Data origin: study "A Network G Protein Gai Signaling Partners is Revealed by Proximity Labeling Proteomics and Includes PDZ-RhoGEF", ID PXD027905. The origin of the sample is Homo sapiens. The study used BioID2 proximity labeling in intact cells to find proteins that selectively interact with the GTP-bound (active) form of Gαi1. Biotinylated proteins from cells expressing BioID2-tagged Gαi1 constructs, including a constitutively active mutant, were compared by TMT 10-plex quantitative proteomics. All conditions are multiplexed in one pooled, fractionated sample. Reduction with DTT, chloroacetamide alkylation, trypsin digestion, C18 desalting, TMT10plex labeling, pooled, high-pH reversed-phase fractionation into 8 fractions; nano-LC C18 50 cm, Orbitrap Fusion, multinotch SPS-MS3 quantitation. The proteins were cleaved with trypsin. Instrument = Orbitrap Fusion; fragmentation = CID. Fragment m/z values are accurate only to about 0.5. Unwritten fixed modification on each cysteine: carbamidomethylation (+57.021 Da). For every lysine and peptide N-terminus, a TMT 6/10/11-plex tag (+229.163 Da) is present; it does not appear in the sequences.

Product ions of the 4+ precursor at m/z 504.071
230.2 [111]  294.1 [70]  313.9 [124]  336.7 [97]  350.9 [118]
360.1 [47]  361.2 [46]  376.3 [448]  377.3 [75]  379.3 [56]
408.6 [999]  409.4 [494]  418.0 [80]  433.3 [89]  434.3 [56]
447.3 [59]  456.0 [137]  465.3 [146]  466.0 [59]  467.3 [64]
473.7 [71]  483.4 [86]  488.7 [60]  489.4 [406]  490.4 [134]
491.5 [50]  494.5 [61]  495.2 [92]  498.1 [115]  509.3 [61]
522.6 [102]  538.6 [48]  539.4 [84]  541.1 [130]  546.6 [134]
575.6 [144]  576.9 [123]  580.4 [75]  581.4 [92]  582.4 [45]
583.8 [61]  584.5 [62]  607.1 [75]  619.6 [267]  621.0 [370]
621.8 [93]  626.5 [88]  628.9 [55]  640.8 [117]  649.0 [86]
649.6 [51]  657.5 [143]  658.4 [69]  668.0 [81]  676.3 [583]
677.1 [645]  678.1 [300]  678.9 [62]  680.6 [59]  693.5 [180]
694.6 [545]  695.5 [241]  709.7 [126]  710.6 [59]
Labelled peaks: {"376.3": "y1 +K", "489.4": "y2 +L", "626.5": "y3 +H", "313.9": "y3(2+)", "467.3": "y5(2+) +CF", "657.5": "y9(2+)", "350.9": "b2(2+) +KL", "456.0": "b4(2+) +PI", "541.1": "b6(2+) +VA", "621.0": "b7(2+) +C", "694.6": "b8(2+) +F", "377.3": "y1 13C", "490.4": "y2 13C"}
Peptide matches: {"KLPIVACFHLK": 0.99}
Chemical formula: C87[13C]12H164N19[15N]3O19S
Monoisotopic mass: 2012.2577 Da
Stretches of unproven order: K1-L2, P3-I4, V5-A6